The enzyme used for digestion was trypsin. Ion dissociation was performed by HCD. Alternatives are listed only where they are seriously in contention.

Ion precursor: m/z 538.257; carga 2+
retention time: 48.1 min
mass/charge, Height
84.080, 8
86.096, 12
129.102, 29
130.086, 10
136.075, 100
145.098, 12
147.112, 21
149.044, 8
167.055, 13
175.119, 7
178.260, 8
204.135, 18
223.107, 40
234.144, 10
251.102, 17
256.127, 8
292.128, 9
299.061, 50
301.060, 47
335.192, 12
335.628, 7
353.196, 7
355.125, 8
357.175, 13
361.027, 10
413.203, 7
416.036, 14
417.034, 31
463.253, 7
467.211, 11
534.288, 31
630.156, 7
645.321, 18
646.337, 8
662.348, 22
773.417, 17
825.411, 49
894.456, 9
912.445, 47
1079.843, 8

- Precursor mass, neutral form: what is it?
  Multiplying (m/z − 1.00728) by 2 gives a neutral mass of 1074.499 Da.

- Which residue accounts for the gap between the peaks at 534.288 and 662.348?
  The spacing comes out at 128.060. That corresponds to glutamine (Q), residue mass 128.059.

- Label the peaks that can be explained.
  147.112: y1, 234.144: y2, 335.192: y3, 463.253: y4, 534.288: y5, 662.348: y6, 825.411: y7, 413.203: y7 2+, 912.445: y8, 251.102: b2, 129.102: y1-H2O, 130.086: y1-NH3, 645.321: y6-NH3, 223.107: a2, 292.128: internal YQ, 84.080: immonium K-NH3, 136.075: immonium Y

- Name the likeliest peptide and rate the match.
  1) YSYQAQTSK (confidence 99%)

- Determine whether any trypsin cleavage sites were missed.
  None present.

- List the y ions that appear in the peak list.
  y1, y2, y3, y4, y5, y6, y7 and y8.